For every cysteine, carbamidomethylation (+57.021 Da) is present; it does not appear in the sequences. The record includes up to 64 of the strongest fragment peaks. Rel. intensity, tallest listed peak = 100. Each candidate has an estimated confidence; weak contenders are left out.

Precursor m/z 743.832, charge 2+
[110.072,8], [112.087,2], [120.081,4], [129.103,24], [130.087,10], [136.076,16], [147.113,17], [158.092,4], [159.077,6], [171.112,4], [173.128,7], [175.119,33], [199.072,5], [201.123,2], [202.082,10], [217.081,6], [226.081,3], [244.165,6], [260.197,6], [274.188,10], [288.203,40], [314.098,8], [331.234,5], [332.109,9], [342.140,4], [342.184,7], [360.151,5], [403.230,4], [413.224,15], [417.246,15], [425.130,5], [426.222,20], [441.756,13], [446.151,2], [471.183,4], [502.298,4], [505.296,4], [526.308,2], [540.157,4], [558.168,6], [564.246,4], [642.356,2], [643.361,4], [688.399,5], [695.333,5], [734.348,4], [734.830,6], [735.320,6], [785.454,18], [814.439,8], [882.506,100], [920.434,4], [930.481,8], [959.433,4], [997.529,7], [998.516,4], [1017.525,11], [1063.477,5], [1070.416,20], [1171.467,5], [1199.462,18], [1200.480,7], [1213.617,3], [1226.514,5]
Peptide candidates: {"[Formyl]-TNYNDRYDEIR": 0.90}
Chemical formula: C62H91N19O24
Calculated mass: 1485.6484 Da
Explained intensity: 33%
Backbone bonds with an ion: 5 of 10
Source protein: Large ribosomal subunit protein eL8 (Rpl7a, P12970)
Precursor neutral mass: 1485.649 Da
Residues whose order the peaks leave open: T1-D5, Y7-D8
Assigned peaks:
175.12: y1 +R
288.20: y2 +I
417.25: y3 +E
695.33: y5 +YD
426.22: y6^2+ +R
1070.42: b8
1199.46: b9 +E
158.09: y1-NH3
1063.48: y8-NH3
226.08: b2-H2O
1171.47: a9
734.83: p-H2O^2+
735.32: p-NH3^2+
564.25: int(RYDE)
112.09: imm(R-NH3)
136.08: imm(Y)

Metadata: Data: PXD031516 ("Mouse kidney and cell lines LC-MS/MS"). The sample was prepared from Mus musculus. Tissue lysed, protein reduced/alkylated, digested (Trypsin/Lys-C on S-traps or LysN in urea), MCX/C18 cleanup; nanoLC C18 on Q Exactive Plus (top10 DDA) or EvoSep One with Orbitrap Fusion (DIA, 16 m/z windows). Experimental condition: genotype: wild type. Peptides were generated by digestion with trypsin. Ions fragmented via HCD.